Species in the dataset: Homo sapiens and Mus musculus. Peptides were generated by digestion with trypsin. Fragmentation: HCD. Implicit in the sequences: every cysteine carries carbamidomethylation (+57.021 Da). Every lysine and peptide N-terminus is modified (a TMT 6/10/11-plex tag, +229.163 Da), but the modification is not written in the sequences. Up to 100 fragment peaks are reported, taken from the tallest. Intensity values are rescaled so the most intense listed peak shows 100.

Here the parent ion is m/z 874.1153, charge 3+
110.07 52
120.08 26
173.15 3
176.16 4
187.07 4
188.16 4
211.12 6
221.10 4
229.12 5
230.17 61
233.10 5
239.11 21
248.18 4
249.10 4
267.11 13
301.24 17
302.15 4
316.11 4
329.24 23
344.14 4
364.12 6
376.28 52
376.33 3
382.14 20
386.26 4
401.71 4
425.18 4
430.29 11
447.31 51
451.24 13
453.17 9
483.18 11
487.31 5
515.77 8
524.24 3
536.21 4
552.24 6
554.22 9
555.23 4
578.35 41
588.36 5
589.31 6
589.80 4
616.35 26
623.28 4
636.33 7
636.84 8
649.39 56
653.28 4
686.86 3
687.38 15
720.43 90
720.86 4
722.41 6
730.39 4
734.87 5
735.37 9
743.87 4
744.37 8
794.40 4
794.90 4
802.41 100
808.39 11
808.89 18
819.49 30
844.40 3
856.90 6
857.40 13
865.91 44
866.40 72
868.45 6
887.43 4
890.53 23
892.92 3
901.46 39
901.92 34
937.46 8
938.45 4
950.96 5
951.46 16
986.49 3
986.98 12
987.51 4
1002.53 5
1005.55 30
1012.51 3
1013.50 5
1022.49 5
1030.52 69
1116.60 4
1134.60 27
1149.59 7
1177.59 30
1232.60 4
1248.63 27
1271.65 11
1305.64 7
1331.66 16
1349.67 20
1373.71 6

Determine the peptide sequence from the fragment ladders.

The precursor has m/z 874.1153 and charge 3+, which gives a neutral mass of 2619.324 Da.

y series, read from the C-terminus, starting from water plus a proton (19.018):
y1 376.28: +357.26 = K(+229.16)
y2 447.31: +71.03 = A
y3 578.35: +131.04 = M
y4 649.39: +71.04 = A
y5 720.43: +71.04 = A
y6 819.49: +99.06 = V
y7 890.53: +71.04 = A
y8 1005.55: +115.02 = D
y9 1134.60: +129.05 = E
y10 1271.65: +137.05 = H
Beyond the last y ion, up to the whole peptide (MH+): 1348.68 = an unread stretch

In the b series, reading runs from the N-terminus and begins at a proton (1.007):
b1 329.24: +328.23 = V with the terminal +229.16
b2 430.29: +101.05 = T
b3 487.31: +57.02 = G
b4 616.35: +129.04 = E
b5 687.38: +71.03 = A
b6 802.41: +115.03 = D
b8 1030.52: +228.11 = a mass that would fit D + L/I, or E + V, or M + P
b9 1177.59: +147.07 = F
b10 1248.63: +71.04 = A
b11 1349.67: +101.04 = T

These singly charged ions give only part of the sequence: VTGEAD[228.11]FATHEDAVAAMAK.

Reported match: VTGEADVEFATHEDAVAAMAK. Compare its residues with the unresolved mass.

228.11 = VE (calculated 228.111)
Total: 2619.326 Da calculated, 2619.324 Da from the precursor.

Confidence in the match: 0.99
Peak annotations:
- 802.41: b(6)
- 720.43: y(5)
- 866.40: b(14)(2+) M+1
- 1030.52: b(8)
- 230.17: cleaved tag
- 649.39: y(4)
- 376.28: y(1)
- 110.07: immonium H
- 447.31: y(2)
- 865.91: b(14)(2+)
- 578.35: y(3)
- 1005.55: y(8)
- 1177.59: b(9)
- 819.49: y(6)
- 1248.63: b(10)
- 1134.60: y(9)
- 120.08: immonium F
- 616.35: b(4)
- 890.53: y(7)
- 329.24: b(1)
- 239.11: int(TH)
- 1349.67: b(11)
- 382.14: int(HED)
- 808.89: b(13)(2+) M+1
- 301.24: a(1)
- 1331.66: b(11)-H2O
- 687.38: b(5)
- 267.11: int(HE)
- 483.18: int(THED)
- 1271.65: y(10)
- 430.29: b(2)
- 808.39: b(13)(2+)
- 453.17: int(HEDA)
- 636.84: y(10)(2+) M+1
- 636.33: y(10)(2+)
- 1149.59: a(9)
- 211.12: int(TH-CO)
- 364.12: int(HED-H2O)
- 856.90: b(14)-H2O(2+)
- 868.45: prec-NH3(3+)
- 950.96: b(16)(2+)
- 588.36: a(4)
- 229.12: int(VE)
- 1002.53: a(8)
- 487.31: b(3)
- 734.87: b(12)-H2O(2+)
- 743.87: b(12)(2+)
- 249.10: int(HE-H2O)
- 187.07: int(GE)
- 221.10: int(TH-H2O)
- 316.11: int(EAD)
- 344.14: int(DVE)
- 1116.60: y(9)-H2O
- 686.86: y(11)(2+)
- 1012.51: b(8)-H2O